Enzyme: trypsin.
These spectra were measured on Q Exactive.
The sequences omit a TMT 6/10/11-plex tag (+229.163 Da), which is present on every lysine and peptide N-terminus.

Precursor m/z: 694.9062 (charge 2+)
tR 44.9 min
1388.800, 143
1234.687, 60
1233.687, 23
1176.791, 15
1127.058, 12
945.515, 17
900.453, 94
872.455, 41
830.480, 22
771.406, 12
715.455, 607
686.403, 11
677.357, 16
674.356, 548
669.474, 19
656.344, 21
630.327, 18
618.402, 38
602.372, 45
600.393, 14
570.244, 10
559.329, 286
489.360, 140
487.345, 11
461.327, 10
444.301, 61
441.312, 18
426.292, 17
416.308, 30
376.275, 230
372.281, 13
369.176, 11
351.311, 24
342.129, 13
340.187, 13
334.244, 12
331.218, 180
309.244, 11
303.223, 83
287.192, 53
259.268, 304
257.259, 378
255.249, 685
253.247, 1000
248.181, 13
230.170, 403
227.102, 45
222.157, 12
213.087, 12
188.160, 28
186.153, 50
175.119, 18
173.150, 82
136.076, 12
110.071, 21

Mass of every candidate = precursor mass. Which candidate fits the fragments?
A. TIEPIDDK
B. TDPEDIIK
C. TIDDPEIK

Final answer: C, TIDDPEIK. For the b and y ions, the match counts are 4 for A, 4 for B and 12 for C.

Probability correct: 99%
Ions assigned: {"y4": 715.455, "b4": 674.356, "tag ion": 230.170, "b3": 559.329, "y1": 376.275, "b1": 331.218, "precursor": 1388.800, "y2": 489.360, "b6": 900.453, "a1": 303.223, "b2": 444.301, "a6": 872.455, "y3": 618.402, "a2": 416.308, "y5": 830.480, "b4-H2O": 656.344, "b2-H2O": 426.292, "y6": 945.515, "y3-H2O": 600.393, "PEI internal": 340.187, "DPE internal": 342.129, "b5": 771.406}